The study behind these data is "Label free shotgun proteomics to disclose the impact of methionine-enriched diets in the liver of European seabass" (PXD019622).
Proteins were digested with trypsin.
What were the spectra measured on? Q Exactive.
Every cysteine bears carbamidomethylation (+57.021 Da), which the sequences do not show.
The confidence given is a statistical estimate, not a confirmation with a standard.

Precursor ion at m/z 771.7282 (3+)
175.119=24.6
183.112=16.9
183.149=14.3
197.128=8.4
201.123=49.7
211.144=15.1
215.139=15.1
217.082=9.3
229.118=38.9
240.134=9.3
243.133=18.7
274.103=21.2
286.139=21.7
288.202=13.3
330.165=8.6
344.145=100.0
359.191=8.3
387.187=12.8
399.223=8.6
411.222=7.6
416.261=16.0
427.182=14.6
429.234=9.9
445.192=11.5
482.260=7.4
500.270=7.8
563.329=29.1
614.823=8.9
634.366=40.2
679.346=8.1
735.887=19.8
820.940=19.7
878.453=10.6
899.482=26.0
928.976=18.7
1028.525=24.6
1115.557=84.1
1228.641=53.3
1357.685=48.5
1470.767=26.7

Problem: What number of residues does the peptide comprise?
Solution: Residues: 20.

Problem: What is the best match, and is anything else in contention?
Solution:
#1 IDDLTN[Deamidated]GLLELSEQHAFQLR, secure, 99%

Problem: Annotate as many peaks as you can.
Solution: y1 = 175.12 | y2 = 288.20 | y3 = 416.26 | y4 = 563.33 | y5 = 634.37 | y7 = 899.48 | y8 = 1028.53 | y9 = 1115.56 | y10 = 1228.64 | y10^2 = 614.82 | y11 = 1357.69 | y11^2 = 679.35 | y12 = 1470.77 | y12^2 = 735.89 | y14^2 = 820.94 | y15^2 = 878.45 | y16^2 = 928.98 | b2 = 229.12 | b3 = 344.15 | a2 = 201.12 | internal-LT-H2O = 197.13 | internal-LT = 215.14 | internal-TN[Deamidated] = 217.08 | internal-LE = 243.13 | internal-TN[Deamidated]G = 274.10 | internal-N[Deamidated]GL = 286.14 | internal-DLT = 330.17 | internal-LTN[Deamidated]G = 387.19 | internal-N[Deamidated]GLL = 399.22 | internal-DDLT = 445.19

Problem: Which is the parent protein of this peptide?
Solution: LA-Hbalpha1 (A0A1L6UZZ9), residues 75 to 94; it is shared, with other genes numbering 1.